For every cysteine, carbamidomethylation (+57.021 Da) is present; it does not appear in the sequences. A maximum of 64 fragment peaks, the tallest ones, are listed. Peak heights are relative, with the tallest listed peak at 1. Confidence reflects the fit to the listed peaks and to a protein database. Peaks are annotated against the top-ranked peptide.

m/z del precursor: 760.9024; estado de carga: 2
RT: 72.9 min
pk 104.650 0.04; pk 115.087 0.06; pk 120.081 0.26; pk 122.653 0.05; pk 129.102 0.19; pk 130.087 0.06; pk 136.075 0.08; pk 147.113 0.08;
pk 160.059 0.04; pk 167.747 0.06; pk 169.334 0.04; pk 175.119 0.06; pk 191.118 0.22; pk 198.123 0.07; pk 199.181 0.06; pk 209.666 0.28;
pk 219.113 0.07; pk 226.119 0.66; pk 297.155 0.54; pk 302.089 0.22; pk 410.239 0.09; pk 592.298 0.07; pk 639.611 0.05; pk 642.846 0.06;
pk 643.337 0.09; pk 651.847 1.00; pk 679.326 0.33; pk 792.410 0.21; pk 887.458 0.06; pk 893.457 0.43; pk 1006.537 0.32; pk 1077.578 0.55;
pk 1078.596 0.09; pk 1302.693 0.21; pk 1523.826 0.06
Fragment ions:
imm. F	120.08
y(1)-H2O	129.10
y(1)-NH3	130.09
y(1)	147.11
a(2)	191.12
internal-PQ-CO	198.12
b(2)	219.11
internal-PQ	226.12
internal-PQA	297.16
internal-PQAL	410.24
y(5)	592.30
y(12)-H2O 2+	642.85
y(12)-NH3 2+	643.34
y(12) 2+	651.85
y(6)	679.33
y(7)	792.41
y(8)	893.46
y(9)	1006.54
y(10)	1077.58
y(12)	1302.69
Putative peptide: AFPQALTISSQTEK
Match confidence: confident, 99%
Mods: none; Bond coverage: 8 of 13; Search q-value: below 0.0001; Precursor neutral mass: 1519.790 Da; Residues the ladder does not order: A1-F2, P3-Q4, S10-E13

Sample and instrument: Proteolysis: trypsin. Spectra were recorded on Q Exactive HF using HCD fragmentation.